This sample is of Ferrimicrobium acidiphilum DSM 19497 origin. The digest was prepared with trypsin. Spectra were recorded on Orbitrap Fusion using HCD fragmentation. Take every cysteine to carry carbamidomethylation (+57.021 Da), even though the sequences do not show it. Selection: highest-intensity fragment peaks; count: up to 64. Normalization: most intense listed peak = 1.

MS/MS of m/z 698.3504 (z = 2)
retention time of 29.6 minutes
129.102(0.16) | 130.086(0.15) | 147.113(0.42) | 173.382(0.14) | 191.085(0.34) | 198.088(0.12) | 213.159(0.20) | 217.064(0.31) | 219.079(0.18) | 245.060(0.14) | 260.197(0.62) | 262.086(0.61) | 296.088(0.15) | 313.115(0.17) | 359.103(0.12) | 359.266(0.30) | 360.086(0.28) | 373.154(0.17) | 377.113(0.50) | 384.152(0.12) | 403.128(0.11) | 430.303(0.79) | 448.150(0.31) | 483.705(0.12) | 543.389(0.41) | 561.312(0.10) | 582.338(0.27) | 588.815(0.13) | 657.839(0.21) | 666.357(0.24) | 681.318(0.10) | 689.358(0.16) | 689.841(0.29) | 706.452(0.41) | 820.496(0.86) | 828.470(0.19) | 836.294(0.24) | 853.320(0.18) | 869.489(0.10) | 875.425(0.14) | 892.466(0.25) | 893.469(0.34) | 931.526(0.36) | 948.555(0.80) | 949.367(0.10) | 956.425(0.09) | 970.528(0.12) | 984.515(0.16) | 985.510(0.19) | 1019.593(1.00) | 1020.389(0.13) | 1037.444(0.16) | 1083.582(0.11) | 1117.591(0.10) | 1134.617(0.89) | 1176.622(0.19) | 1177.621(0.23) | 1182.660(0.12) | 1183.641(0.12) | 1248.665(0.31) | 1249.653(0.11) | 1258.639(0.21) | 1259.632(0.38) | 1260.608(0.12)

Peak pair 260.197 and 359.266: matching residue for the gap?
A difference of 99.069 is observed; it matches valine (V), residue mass 99.068.

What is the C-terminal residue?
K, lysine.

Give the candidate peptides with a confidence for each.
M(ox)NDAQNYIAVIK, probability 0.99

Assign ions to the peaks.
y1-H2O	129.102
y1-NH3	130.086
y1	147.113
b2-CH4SO	198.088
b2-NH3	245.060
y2	260.197
b2	262.086
b3-CH4SO	313.115
b3-H2O	359.103
y3	359.266
b3-NH3	360.086
b3	377.113
b4-CH4SO	384.152
y4	430.303
b4	448.150
y5	543.389
precursor-CH4SO++	666.357
precursor-NH3++	689.841
y6	706.452
y7	820.496
b7-NH3	836.294
b7	853.320
y8-NH3	931.526
y8	948.555
b8-NH3	949.367
y9	1019.593
b9	1037.444
y10-NH3	1117.591
y10	1134.617
y11	1248.665
Probable co-eluting peptide: VLVVDSTVPVPNR, charge 2, m/z 697.90; its peaks: b2 213.159, y5 582.338, y8 869.489, y9 984.515, y10 1083.582